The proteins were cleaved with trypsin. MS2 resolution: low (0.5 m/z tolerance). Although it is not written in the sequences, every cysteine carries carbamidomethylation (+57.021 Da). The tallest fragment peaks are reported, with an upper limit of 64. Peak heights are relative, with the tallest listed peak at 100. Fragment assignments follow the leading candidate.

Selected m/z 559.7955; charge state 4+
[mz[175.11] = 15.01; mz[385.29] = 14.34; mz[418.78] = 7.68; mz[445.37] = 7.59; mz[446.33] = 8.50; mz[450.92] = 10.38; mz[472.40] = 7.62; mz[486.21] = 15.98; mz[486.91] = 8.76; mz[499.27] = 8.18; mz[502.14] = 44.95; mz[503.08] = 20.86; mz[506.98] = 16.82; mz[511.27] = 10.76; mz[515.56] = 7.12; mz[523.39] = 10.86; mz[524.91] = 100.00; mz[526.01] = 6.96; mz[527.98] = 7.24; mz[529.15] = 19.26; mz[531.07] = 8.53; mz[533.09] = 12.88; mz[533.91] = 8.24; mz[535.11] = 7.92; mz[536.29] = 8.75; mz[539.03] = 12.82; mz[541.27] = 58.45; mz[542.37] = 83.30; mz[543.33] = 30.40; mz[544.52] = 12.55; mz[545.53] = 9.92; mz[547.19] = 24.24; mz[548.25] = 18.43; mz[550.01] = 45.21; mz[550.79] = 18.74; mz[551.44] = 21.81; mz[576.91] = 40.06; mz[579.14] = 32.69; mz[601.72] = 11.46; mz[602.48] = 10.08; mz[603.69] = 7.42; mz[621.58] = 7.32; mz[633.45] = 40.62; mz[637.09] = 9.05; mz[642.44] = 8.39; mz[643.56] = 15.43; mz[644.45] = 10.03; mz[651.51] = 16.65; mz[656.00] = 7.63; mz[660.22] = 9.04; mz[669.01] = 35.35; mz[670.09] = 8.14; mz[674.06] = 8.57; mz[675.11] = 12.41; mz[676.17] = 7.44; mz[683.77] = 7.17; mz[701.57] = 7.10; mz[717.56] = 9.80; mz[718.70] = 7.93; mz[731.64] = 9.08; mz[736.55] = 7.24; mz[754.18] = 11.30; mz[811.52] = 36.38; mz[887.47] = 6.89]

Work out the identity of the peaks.
175.11: y1 +R, 502.14: y4 +QQA, 576.91: y11(2+), 633.45: y12(2+) +I, 669.01: y13(2+) +A, 446.33: y13(3+), 486.21: b4, 450.92: b8(2+), 811.52: b16(2+), 541.27: b16(3+), 579.14: b17(3+) +I, 754.18: y15(2+) or b15(2+)

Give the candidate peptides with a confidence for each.
VRDDLMGLAIGTHGANIQQAR
Conf.: 99%